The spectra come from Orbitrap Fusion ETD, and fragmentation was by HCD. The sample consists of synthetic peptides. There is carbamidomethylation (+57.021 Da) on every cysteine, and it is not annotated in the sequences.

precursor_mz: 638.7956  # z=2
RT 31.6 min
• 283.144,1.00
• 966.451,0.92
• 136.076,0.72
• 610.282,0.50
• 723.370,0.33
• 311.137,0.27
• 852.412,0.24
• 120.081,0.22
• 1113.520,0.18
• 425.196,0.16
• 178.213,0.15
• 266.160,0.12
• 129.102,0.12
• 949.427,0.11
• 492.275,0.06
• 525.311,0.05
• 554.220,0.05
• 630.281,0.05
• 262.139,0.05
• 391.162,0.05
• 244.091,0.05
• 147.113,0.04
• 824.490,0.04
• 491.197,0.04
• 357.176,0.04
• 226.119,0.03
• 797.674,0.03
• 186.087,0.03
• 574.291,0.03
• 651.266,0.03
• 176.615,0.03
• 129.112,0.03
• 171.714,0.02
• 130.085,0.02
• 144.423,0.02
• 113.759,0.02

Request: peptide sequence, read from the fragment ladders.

The precursor at m/z 638.7956 with charge 2+ has a neutral mass of 1275.577 Da.

y fragments, read from the C-terminus, starting with one water and one proton (19.018):
y1 147.113: +128.095 = K
y2 262.139: +115.026 = D
y3 425.196: +163.057 = Y
y5 610.282: +185.086 = a gap that could be A + N, or G + Q
y6 723.370: +113.088 = L/I
y7 852.412: +129.042 = E
y8 966.451: +114.039 = N
y9 1113.520: +147.069 = F
MH+ exceeds the last y ion by 163.06, corresponding to Y

b series, read from the N-terminus, beginning at a proton (1.007):
b2 311.137: +310.130 = a gap that could be F + Y
b4 554.220: +243.083 = a gap that could be D + Q, or E + N, or G + W

Putting the steps together: YFNEL(185.086 Da)YDK. This is not a full sequence. Each L may be isoleucine.

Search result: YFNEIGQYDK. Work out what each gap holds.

Gap 185.086 -> GQ (185.080)
Peptide mass: 1275.577 Da (calculated).

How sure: very high, 99%
Fragment matches:
mz,ion
120.081,imm(F)
129.102,y1-H2O
130.085,y1-NH3
136.076,imm(Y)
147.113,y1
186.087,int GQ
244.091,int NE
262.139,y2
283.144,a2
311.137,b2
357.176,int NEI
391.162,int FNE
425.196,y3
554.220,b4
610.282,y5
630.281,prec-NH3++
723.370,y6
852.412,y7
949.427,y8-NH3
966.451,y8
1113.520,y9